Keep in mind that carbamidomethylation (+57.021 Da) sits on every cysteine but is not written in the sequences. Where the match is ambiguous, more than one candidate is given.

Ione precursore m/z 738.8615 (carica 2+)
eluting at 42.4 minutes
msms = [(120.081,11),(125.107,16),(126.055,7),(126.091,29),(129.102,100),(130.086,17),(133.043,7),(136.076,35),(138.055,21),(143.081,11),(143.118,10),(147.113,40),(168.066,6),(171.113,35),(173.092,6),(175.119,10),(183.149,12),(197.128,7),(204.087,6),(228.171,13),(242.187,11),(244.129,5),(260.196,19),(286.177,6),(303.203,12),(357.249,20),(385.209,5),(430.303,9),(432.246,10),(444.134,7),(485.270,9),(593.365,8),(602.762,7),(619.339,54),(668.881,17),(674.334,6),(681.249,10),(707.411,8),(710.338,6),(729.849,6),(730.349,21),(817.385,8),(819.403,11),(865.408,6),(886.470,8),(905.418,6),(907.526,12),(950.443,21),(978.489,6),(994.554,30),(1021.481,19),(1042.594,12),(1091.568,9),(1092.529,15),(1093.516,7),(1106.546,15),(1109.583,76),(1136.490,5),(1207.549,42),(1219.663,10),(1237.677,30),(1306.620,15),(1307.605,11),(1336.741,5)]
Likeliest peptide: [Acetyl]-KVDAAMCNIEGVK [0.90]
Calculated monoisotopic mass: 1475.7112 Da | Precursor error: -1.9 ppm | Explained intensity: 40% | Bond coverage: 9 of 12 | Measured neutral mass: 1475.708 Da | Residues the ladder does not order: C7-I9, G11-V12
Annotated peaks:
m/z 129.102: y(1)-H2O
m/z 130.086: y(1)-NH3
m/z 133.043: immonium C(cam)
m/z 143.118: a(1)
m/z 147.113: y(1)
m/z 171.113: b(1)
m/z 228.171: y(2)-H2O
m/z 242.187: a(2)
m/z 286.177: y(3)-NH3
m/z 303.203: y(3)
m/z 385.209: b(3)
m/z 432.246: y(4)
m/z 730.349: parent-NH3++
m/z 819.403: y(7)
m/z 950.443: y(8)
m/z 1021.481: y(9)
m/z 1092.529: y(10)
m/z 1207.549: y(11)
m/z 1306.620: y(12)

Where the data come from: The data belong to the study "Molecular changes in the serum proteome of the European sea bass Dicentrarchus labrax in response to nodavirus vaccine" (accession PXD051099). The sample analysed here came from Dicentrarchus labrax. Recorded for this sample: material: blood serum. For digestion, trypsin was used. The measurements were made on Orbitrap Exploris 480.